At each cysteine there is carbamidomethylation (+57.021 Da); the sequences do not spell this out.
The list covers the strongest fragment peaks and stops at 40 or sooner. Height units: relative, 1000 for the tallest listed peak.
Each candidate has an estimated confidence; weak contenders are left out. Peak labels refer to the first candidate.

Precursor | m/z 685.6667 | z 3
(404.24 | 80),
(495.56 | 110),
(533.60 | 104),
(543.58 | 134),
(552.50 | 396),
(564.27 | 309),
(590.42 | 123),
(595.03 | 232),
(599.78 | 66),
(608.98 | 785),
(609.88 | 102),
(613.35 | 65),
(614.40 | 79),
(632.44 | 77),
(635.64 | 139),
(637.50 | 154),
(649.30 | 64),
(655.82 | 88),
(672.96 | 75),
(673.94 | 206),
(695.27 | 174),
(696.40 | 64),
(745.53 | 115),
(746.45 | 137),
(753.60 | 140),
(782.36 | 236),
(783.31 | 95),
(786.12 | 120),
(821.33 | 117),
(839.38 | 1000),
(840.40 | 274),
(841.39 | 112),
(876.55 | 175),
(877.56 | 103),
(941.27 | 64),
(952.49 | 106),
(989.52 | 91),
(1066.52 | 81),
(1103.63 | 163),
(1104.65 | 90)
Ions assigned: y5 = 564.27 | y6 = 695.27 | y7 = 782.36 | y8 = 839.38 | y9 = 952.49 | y10 = 1066.52 | y11^2+ = 590.42 | y12^2+ = 655.82 | y17^3+ = 613.35 | b6 = 632.44 | b7 = 745.53 | b8 = 876.55 | b9 = 989.52 | b9^2+ = 495.56 | b10 = 1103.63 | b10^2+ = 552.50 | b11^2+ = 608.98 | b12^2+ = 637.50 | b14^2+ = 746.45 | b18^2+ = 941.27 | y8-H2O = 821.33 | b6-H2O = 614.40 | b11-H2O^2+ = 599.78 | y6 13C = 696.40 | y7 13C = 783.31 | y8 13C = 840.40 | b8 13C = 877.56 | b10 13C = 1104.65
First choice: MSKGEVLMLNIGSMCTGAR
P(correct): 99%
Lower-ranked matches: none in contention
Modifications: only the fixed ones
Molecular formula: C83H147N25O27S4
Intensity explained: 78%
Observed mass: 2053.978 Da
Order not shown by the fragments: M1-S2, K3-V6, C15-A18

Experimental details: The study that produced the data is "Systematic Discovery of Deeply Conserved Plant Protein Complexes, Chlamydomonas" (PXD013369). This one is from Chlamydomonas reinhardtii. Conditions of this sample: run type: fraction series; strain: UTEX 2337 (cell wall-less); material: whole cells; extract: nuclear extract (CelLytic PN kit); method: size exclusion fractionation (BioSep-SEC-s4000), Orbitrap Fusion; fraction: 27. The proteins underwent trypsin digestion. Fragment tolerance: 0.5 m/z.